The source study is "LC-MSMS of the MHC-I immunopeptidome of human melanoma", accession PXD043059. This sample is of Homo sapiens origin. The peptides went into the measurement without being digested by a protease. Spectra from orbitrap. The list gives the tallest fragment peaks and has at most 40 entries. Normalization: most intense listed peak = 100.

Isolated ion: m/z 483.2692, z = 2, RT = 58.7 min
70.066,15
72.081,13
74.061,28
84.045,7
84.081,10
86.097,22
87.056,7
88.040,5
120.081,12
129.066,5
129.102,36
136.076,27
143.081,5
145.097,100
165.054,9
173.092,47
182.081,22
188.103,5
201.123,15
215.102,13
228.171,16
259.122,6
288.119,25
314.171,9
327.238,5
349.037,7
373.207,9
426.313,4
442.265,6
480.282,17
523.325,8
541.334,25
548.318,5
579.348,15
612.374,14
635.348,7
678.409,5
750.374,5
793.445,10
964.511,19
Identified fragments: 182.081 y1+ | 480.282 y4+ | 579.348 y5+ | 793.445 y7+ | 173.092 b2+ | 288.119 b3+ | 74.061 a1+ | 145.097 a2+ | 215.102 DV internal | 228.171 VK internal | 314.171 DVV internal | 327.238 VVK internal | 442.265 DVVK internal | 72.081 V immonium | 84.081 K-NH3 immonium | 88.040 D immonium | 136.076 Y immonium
Candidate: TADVVKVAY
Est. probability: 99%
Mods: none
Calculated monoisotopic mass: 964.5229 Da
Matched intensity: 59%
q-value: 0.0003
From protein: Nuclear pore membrane glycoprotein 210 (NUP210, Q8TEM1)
Measured neutral mass: 964.524 Da
Order not shown by the fragments: T1-A2, K6-A8